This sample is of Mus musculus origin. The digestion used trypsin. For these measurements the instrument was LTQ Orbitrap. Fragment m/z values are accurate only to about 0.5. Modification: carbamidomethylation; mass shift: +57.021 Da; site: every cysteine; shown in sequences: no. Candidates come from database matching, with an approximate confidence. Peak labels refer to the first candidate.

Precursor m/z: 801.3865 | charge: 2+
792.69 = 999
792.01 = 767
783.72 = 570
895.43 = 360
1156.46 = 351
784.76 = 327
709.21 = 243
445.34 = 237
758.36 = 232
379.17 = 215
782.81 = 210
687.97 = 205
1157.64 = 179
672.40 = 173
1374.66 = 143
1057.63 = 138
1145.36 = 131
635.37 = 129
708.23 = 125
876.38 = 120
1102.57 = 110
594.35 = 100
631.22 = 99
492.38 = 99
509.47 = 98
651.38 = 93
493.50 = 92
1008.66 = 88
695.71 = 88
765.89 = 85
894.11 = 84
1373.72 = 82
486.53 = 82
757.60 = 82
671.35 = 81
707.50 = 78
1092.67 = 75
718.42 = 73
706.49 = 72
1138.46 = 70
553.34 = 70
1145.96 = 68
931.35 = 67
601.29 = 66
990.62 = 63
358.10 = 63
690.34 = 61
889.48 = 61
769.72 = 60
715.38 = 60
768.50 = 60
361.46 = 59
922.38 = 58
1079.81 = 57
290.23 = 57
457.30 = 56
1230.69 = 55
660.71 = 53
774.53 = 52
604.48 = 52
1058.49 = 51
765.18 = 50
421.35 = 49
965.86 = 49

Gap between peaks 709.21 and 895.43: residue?
The step is 186.22; tryptophan (W) has residue mass 186.08 and matches it.

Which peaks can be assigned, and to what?
y3 (379.17), y5 (594.35), y6 (709.21), y7 (895.43), y9 (1145.36), y11 (1374.66), y11(2+) (687.97), b4 (457.30), b6-NH3 (690.34), b7-NH3 (876.38), prec-H2O(2+) (792.69)

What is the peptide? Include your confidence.
QVTQSYWDTNPTR(+6.02) (confidence 99%)

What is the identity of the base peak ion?
m/z: 792.69 | Ion: prec-H2O(2+) | Description: the whole peptide after loss of water